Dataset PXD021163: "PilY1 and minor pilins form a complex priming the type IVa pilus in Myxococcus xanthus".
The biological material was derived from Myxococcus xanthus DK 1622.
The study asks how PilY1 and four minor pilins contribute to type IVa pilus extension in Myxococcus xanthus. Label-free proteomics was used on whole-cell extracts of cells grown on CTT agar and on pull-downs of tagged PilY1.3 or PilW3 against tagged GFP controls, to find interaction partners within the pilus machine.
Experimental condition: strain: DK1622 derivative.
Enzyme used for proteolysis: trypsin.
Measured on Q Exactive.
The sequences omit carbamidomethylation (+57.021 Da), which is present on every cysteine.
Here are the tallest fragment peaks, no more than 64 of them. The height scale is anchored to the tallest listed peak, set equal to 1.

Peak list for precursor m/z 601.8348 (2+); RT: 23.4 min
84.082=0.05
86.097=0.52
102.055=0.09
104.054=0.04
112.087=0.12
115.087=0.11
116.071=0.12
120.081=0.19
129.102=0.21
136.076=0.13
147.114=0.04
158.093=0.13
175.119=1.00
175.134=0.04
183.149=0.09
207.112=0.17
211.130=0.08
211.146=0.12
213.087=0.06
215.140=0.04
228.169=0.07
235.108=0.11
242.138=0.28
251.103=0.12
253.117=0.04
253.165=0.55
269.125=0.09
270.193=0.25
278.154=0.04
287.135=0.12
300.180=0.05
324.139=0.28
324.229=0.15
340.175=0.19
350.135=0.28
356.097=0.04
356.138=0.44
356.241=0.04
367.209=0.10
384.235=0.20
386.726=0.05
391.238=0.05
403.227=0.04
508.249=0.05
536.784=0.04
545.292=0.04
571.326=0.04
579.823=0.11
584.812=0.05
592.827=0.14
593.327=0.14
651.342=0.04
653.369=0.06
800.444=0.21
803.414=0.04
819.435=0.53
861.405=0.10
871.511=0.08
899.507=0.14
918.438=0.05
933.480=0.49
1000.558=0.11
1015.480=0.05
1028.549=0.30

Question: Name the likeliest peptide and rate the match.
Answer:
1. LRNPATFVER | near certain

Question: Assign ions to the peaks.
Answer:
| m/z | ion |
|---|---|
| 175.119 | y1+ |
| 253.165 | b2-NH3+ |
| 819.435 | y7+ |
| 86.097 | immonium L/I |
| 933.480 | y8+ |
| 1028.549 | b9+ |
| 270.193 | b2+ |
| 800.444 | b7+ |
| 384.235 | b3+ |
| 120.081 | immonium F |
| 899.507 | b8+ |
| 593.327 | parent-NH3++ |
| 592.827 | parent-H2O++ |
| 158.093 | y1-NH3+ |
| 287.135 | y2-NH3+ |
| 112.087 | immonium R-NH3 |
| 1000.558 | a9+ |
| 367.209 | b3-NH3+ |
| 102.055 | immonium E |
| 871.511 | a8+ |
| 653.369 | b6+ |
| 545.292 | y9++ |
| 651.342 | y5+ |
| 403.227 | y3+ |
| 356.241 | a3+ |
| 536.784 | y9-NH3++ |

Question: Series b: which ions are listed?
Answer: b2, b3, b6, b7, b8 and b9.